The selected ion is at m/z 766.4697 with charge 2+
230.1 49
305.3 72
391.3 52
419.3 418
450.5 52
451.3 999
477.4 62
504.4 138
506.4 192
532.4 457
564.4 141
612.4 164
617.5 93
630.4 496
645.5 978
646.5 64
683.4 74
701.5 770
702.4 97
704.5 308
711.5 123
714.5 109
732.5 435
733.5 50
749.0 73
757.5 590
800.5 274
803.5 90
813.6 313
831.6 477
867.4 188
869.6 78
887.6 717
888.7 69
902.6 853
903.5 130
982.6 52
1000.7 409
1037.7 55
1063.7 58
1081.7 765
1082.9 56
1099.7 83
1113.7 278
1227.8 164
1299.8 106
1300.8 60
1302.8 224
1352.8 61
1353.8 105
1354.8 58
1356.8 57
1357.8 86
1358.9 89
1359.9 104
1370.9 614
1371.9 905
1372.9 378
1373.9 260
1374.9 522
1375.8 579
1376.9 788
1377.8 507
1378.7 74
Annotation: y1 (451.3) | y3 (645.5) | b6 (887.6) | b8 (1081.7) | y7-NH3 (982.6) | b8-H2O (1063.7) | prec-H2O^2 (757.5) | b6 M+1 (888.7) | b8 M+1 (1082.9)
Plausible peptides:
#1 (+304.21)-VELSPGPPK(+304.21)	50%
#2 (+304.21)-LLDSPGPPK(+304.21)	10%
Different peptides fit this precursor.
Observed mass: 1530.925 Da

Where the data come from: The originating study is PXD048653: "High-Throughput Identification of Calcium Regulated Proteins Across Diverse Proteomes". The sample was taken from Homo sapiens. For digestion, trypsin was used. Acquired on Orbitrap Eclipse with CID. MS2 resolution: low (0.5 m/z tolerance).